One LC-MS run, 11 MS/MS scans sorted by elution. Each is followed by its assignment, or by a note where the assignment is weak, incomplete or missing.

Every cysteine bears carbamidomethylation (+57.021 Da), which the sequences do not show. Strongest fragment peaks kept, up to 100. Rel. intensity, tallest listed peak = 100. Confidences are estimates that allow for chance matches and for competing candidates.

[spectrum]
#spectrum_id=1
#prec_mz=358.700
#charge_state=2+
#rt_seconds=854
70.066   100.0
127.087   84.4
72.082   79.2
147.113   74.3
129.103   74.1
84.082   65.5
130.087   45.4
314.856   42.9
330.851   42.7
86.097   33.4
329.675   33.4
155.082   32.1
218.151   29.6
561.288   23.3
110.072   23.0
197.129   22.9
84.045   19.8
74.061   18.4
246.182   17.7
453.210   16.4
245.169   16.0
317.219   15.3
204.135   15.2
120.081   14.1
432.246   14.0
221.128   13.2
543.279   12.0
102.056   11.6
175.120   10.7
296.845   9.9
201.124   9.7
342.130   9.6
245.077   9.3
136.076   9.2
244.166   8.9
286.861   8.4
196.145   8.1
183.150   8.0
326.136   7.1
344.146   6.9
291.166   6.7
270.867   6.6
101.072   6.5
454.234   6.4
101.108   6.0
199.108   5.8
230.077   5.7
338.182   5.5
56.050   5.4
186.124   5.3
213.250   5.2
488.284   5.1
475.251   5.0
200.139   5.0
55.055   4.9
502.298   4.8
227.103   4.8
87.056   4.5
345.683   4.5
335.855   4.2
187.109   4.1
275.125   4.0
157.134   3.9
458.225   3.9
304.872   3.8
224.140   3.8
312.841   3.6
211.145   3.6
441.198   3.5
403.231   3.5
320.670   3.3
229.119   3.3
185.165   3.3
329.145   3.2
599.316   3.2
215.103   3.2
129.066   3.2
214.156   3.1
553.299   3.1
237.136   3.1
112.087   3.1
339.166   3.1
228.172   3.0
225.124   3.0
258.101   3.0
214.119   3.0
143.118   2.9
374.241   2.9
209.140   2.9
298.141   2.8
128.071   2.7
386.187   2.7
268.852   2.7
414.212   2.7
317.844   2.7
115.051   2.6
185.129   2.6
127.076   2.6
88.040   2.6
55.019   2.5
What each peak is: 72.082 -> V immonium | 84.045 -> E-H2O immonium | 84.082 -> K-NH3 immonium | 86.097 -> L/I immonium | 87.056 -> N immonium | 101.108 -> K immonium | 102.056 -> E immonium | 129.103 -> y1-H2O | 130.087 -> y1-NH3 | 147.113 -> y1 | 186.124 -> y2-H2O | 187.109 -> y2-NH3 | 201.124 -> a2 | 204.135 -> y2 | 229.119 -> b2 | 317.219 -> y3 | 326.136 -> b3-NH3 | 374.241 -> y4 | 488.284 -> y5 | 599.316 -> y6-H2O
ID: VENGLGK - more likely than not

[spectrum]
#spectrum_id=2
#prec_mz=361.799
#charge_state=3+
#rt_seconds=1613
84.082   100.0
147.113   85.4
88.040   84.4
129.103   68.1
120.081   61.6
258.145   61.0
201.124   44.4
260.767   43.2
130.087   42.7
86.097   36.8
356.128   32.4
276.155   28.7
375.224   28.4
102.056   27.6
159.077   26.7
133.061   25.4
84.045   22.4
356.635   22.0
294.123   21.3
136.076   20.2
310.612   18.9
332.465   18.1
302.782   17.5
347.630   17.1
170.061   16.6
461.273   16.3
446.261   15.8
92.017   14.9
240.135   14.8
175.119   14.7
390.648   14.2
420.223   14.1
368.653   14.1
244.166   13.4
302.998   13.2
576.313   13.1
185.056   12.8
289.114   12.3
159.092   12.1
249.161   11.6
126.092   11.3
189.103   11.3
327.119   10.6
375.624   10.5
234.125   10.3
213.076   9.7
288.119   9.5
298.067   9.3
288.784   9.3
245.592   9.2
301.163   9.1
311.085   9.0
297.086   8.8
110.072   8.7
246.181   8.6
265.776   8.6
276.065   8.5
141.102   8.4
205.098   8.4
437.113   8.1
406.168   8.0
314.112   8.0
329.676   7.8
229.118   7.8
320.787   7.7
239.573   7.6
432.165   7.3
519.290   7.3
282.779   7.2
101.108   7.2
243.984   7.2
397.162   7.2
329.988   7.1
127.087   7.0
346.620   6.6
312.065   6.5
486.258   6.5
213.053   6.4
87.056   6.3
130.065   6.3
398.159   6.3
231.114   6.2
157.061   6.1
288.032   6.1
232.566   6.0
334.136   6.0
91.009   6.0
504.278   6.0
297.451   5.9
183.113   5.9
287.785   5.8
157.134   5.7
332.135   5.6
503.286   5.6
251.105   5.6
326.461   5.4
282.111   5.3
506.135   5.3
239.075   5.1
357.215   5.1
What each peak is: nothing assigned
ID: unidentified

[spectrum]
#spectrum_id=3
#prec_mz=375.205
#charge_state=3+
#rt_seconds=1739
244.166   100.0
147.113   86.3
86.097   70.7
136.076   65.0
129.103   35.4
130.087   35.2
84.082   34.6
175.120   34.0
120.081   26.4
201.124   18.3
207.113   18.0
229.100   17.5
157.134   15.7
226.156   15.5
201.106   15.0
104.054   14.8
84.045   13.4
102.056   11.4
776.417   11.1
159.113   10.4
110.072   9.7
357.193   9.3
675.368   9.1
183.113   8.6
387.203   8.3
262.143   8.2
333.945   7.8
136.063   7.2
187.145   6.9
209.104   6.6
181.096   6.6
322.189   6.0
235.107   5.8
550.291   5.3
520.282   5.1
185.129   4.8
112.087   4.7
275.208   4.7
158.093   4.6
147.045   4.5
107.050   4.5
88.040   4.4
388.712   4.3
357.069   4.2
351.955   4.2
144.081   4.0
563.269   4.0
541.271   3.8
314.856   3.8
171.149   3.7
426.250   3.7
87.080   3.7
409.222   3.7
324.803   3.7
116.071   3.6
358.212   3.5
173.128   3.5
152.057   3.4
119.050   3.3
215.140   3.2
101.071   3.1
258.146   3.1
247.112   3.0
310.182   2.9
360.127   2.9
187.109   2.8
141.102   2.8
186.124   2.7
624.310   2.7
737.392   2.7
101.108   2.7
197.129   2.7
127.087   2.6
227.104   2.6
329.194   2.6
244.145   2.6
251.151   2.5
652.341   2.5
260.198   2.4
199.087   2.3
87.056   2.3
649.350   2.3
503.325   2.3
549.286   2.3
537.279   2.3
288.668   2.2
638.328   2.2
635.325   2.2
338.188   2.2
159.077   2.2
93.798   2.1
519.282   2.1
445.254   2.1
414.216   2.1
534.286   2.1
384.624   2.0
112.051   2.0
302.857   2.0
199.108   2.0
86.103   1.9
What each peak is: 84.045 -> E-H2O immonium | 84.082 -> K-NH3 immonium | 86.097 -> L/I immonium | 88.040 -> D immonium | 101.108 -> K immonium | 102.056 -> E immonium | 129.103 -> y1-H2O | 130.087 -> y1-NH3 | 136.076 -> Y immonium | 147.113 -> y1 | 207.113 -> a2 | 235.107 -> b2 | 275.208 -> y2 | 338.188 -> y6 2+ | 388.712 -> y7 2+ | 445.254 -> y8 2+ | 503.325 -> y4 | 675.368 -> y6 | 776.417 -> y7
ID: YALTGDEVKK - more likely than not

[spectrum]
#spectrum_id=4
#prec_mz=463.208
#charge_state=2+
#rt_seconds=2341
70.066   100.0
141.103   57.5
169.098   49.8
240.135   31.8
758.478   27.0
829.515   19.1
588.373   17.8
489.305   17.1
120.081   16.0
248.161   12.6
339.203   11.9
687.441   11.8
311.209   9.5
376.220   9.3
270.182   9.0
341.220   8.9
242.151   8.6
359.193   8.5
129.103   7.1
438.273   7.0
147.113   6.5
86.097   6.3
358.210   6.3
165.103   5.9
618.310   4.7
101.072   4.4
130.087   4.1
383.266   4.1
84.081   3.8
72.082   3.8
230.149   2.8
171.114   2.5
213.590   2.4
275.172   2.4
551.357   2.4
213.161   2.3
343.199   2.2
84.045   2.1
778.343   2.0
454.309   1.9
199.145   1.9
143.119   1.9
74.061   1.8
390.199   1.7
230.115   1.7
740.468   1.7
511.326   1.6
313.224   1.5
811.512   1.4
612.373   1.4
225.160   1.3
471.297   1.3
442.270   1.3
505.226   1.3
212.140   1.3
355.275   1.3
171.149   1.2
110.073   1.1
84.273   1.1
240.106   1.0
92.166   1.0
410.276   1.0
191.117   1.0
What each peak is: nothing assigned
ID: no confident match

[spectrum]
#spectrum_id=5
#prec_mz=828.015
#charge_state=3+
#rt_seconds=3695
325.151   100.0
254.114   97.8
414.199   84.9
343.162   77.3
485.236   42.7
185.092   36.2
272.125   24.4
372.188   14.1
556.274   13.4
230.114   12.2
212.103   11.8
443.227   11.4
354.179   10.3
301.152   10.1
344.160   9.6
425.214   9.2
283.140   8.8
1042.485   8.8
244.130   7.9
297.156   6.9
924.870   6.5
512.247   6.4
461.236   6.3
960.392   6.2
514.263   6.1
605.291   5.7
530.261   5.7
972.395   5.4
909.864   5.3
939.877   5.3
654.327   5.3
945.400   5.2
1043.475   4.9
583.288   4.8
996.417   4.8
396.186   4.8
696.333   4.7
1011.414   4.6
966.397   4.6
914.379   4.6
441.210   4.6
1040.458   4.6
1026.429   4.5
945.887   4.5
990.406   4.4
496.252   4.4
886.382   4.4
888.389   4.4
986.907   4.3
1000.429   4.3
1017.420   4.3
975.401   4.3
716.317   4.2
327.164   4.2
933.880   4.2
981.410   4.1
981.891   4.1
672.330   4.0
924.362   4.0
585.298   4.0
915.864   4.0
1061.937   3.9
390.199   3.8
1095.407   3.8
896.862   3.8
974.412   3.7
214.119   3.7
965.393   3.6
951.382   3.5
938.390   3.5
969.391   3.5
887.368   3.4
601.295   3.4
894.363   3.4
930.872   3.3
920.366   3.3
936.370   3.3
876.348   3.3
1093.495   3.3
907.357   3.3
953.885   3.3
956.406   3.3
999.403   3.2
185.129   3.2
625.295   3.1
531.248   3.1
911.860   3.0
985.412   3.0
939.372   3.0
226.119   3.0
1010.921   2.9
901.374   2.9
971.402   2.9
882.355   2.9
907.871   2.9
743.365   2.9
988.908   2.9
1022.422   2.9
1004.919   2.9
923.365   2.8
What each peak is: nothing assigned
ID: none found

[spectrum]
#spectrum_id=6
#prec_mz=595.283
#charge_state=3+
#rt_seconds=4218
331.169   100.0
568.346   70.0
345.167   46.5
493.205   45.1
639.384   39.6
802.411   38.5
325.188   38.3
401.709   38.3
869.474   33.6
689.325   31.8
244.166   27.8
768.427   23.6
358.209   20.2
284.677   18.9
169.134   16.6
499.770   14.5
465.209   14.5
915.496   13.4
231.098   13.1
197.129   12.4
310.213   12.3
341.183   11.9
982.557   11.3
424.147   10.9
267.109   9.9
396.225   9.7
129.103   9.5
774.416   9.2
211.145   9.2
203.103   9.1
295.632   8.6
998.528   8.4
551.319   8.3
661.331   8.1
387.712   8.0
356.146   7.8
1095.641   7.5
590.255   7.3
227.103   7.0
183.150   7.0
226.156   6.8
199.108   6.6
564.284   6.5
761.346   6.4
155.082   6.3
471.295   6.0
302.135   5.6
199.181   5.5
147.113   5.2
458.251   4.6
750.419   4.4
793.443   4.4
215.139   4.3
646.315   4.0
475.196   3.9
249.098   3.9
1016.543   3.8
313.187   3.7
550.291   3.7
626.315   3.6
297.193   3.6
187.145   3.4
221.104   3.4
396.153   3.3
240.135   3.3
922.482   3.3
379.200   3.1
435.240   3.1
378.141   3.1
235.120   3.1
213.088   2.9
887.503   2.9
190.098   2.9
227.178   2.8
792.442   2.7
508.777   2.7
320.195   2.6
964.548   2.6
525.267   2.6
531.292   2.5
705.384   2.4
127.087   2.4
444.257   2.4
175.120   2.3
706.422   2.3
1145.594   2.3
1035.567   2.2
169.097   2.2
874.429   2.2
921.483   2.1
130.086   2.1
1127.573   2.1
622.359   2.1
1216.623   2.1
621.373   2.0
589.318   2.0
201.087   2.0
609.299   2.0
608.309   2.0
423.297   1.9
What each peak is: nothing assigned
ID: unknown

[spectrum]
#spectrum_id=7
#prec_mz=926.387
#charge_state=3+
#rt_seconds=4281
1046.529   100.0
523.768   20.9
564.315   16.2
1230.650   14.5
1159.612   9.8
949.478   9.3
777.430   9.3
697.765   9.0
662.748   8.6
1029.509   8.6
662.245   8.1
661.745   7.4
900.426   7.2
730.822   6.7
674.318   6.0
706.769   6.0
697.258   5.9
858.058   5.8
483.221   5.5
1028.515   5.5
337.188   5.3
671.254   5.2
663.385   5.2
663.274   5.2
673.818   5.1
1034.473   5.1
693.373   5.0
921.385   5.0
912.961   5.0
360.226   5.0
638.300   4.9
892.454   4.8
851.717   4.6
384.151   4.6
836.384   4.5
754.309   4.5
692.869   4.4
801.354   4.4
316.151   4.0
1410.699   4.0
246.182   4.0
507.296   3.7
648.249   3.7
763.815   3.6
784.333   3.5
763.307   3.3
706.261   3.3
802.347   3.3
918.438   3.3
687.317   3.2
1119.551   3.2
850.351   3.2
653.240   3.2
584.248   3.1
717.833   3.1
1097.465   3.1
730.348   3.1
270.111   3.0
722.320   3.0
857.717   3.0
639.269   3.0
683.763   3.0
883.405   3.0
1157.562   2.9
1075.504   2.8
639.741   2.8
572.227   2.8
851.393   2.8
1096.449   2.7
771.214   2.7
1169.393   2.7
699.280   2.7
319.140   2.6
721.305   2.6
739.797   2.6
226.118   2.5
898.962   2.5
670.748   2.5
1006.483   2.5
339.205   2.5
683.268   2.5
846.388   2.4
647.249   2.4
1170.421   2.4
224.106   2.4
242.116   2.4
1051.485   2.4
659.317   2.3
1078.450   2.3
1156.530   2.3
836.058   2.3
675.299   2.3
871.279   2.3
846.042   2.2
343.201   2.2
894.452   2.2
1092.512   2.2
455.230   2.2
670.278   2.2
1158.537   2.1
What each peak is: nothing assigned
ID: no peptide assigned

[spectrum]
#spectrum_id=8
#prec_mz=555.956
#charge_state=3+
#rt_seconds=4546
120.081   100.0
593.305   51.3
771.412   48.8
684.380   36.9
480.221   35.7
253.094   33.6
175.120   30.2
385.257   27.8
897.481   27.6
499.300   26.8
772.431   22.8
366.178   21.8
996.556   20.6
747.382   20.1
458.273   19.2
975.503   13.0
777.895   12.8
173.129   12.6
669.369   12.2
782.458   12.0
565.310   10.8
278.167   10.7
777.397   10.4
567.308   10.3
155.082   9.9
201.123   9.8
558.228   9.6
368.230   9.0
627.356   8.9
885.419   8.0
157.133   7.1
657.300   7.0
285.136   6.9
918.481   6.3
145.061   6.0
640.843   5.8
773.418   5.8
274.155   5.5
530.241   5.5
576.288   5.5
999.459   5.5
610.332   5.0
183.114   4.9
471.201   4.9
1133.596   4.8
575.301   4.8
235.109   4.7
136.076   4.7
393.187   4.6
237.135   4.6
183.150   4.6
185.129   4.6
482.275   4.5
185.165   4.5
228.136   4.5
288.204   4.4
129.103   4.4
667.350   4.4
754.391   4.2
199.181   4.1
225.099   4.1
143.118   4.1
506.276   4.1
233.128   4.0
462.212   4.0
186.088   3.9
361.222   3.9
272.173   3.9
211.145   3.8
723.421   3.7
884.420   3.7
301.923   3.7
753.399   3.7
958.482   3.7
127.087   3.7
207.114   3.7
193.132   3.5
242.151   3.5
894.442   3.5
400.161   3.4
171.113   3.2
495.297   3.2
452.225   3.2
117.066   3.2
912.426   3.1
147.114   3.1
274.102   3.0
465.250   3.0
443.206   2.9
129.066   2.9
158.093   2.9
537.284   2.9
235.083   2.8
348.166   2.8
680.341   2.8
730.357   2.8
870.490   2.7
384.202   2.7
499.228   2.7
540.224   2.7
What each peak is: 117.066 -> SG-CO internal | 120.081 -> F immonium | 127.087 -> PG-CO internal | 145.061 -> SG internal | 155.082 -> PG internal | 158.093 -> y1-NH3 | 175.120 -> y1 | 183.150 -> LP-CO internal | 186.088 -> GQ internal | 193.132 -> y3 2+ | 207.114 -> FS-CO internal | 211.145 -> LP internal | 225.099 -> a2 | 228.136 -> IN internal | 235.083 -> b2-H2O | 235.109 -> FS internal | 253.094 -> b2 | 288.204 -> y2 | 348.166 -> b3-H2O | 366.178 -> b3 | 368.230 -> y3-NH3 | 385.257 -> y3 | 452.225 -> a4 | 462.212 -> b4-H2O | 480.221 -> b4 | 482.275 -> y4-NH3 | 499.300 -> y4 | 565.310 -> a5 | 593.305 -> b5 | 610.332 -> y5-NH3 | 627.356 -> y5 | 667.350 -> y6-NH3 | 684.380 -> y6 | 730.357 -> b7-NH3 | 747.382 -> b7 | 753.399 -> y7-H2O | 754.391 -> y7-NH3 | 771.412 -> y7 | 894.442 -> b8 | 918.481 -> y8 | 958.482 -> y9-NH3 | 975.503 -> y9
ID: DHINLPGFSGQNPLR with an M+1 precursor - highly likely
Modified residues: none
Monoisotopic mass: 1663.8431 Da
Matched intensity: 61%
Backbone bonds with an ion: 13 of 14

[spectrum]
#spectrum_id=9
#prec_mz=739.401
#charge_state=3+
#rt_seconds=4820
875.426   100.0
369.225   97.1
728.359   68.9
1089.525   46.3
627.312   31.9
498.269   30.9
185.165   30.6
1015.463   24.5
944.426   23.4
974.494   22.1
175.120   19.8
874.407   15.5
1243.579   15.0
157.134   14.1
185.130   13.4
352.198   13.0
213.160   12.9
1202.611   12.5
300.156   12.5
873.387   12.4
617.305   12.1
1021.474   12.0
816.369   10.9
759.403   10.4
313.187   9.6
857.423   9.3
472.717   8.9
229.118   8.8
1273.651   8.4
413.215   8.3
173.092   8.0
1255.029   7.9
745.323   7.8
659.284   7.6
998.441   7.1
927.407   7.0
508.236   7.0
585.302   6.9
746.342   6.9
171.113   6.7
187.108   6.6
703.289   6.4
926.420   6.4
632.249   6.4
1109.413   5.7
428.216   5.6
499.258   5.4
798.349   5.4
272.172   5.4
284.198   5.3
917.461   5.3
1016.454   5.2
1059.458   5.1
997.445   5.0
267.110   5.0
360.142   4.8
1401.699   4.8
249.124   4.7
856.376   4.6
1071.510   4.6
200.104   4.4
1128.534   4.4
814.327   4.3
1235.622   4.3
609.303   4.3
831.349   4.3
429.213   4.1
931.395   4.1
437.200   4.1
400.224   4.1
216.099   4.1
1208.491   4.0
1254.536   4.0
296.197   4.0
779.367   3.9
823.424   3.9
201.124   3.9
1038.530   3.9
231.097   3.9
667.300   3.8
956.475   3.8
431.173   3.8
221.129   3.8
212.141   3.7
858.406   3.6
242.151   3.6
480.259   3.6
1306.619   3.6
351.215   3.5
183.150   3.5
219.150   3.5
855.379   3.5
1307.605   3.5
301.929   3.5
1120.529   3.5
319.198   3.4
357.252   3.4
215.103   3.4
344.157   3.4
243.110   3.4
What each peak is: nothing assigned
ID: no peptide assigned
A peptide near this m/z would explain some peaks: ALQSGQCAGAALDVFTEEPPR [z=3] - 175.120 -> y1 | 185.130 -> b2 | 272.172 -> y2 | 313.187 -> b3 | 369.225 -> y3 | 498.269 -> y4 | 585.302 -> b6 | 627.312 -> y5 | 728.359 -> y6 | 816.369 -> b8 | 873.387 -> b9 | 875.426 -> y7 | 944.426 -> b10 | 974.494 -> y8 | 1015.463 -> b11 | 1089.525 -> y9 | 1202.611 -> y10 | 1243.579 -> b13 | 1401.699 -> y13

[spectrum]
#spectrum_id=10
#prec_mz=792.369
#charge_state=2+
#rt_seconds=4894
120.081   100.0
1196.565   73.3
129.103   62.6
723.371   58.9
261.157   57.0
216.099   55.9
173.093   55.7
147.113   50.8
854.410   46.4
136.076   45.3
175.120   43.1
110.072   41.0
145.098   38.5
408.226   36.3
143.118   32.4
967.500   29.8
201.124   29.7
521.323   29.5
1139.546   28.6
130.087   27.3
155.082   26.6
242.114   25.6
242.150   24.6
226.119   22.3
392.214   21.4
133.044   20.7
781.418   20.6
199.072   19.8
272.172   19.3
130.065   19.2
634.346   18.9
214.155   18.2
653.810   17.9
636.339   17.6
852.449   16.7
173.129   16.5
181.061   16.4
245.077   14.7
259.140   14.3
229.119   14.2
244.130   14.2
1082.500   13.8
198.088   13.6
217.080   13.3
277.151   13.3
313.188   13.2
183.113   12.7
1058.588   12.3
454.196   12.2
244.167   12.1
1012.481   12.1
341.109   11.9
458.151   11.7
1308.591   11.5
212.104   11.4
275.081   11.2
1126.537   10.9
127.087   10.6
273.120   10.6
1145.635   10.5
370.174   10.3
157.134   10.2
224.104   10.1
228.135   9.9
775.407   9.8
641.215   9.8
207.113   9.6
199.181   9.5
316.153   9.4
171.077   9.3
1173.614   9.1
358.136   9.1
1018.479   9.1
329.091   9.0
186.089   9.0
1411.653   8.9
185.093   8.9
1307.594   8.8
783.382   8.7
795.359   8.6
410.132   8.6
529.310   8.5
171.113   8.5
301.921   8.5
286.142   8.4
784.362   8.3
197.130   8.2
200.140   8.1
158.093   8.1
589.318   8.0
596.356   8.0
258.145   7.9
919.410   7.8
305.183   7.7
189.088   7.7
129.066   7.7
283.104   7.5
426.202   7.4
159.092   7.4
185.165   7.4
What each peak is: nothing assigned
ID: unidentified

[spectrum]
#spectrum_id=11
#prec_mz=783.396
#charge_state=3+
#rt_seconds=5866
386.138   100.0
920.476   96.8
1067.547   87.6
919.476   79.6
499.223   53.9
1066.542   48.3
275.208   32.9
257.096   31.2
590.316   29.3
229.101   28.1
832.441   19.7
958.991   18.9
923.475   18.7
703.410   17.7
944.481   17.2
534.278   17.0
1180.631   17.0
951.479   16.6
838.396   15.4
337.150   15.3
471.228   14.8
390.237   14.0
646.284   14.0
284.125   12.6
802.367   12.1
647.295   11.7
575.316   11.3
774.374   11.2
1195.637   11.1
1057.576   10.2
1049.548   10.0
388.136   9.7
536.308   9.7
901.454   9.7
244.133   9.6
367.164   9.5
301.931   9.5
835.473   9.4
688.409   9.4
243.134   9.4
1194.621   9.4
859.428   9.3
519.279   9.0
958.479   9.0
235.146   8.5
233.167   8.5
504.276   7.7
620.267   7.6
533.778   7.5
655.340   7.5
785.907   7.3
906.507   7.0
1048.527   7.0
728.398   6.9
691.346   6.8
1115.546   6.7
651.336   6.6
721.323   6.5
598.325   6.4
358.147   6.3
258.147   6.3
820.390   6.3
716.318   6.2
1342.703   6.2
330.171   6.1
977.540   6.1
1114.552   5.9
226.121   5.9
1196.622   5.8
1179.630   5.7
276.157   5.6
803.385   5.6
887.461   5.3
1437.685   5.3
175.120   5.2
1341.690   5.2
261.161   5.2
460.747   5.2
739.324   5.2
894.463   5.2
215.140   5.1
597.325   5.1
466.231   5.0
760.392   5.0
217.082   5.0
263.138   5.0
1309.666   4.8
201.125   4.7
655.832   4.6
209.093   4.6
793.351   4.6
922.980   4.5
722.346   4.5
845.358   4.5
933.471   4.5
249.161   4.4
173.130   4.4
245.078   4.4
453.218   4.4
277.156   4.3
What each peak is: 175.120 -> y1 | 244.133 -> y4-NH3 2+ | 504.276 -> y4 | 575.316 -> y5 | 688.409 -> y6 | 835.473 -> y7 | 894.463 -> b9-NH3 | 906.507 -> y8 | 977.540 -> y9 | 1437.685 -> y13
ID: NSAQIANLVSEDEAAFLASLER - highly likely
Modified residues: none
Monoisotopic mass: 2347.1656 Da
Matched intensity: 6%
Backbone bonds with an ion: 8 of 21

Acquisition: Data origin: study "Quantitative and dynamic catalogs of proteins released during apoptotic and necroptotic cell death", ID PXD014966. The origin of the sample is Homo sapiens. The study maps proteins released by human myeloid cells undergoing TNF-induced apoptosis or necroptosis using label-free proteomics in time-course experiments. These runs are total proteomes of cells treated with vehicle, a caspase inhibitor, or TNF plus a SMAC mimetic for 1 to 7 hours. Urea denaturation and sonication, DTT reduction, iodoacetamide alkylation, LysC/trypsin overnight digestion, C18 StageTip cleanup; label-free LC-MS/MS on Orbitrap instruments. The protease used was trypsin. The spectra were recorded with HCD fragmentation.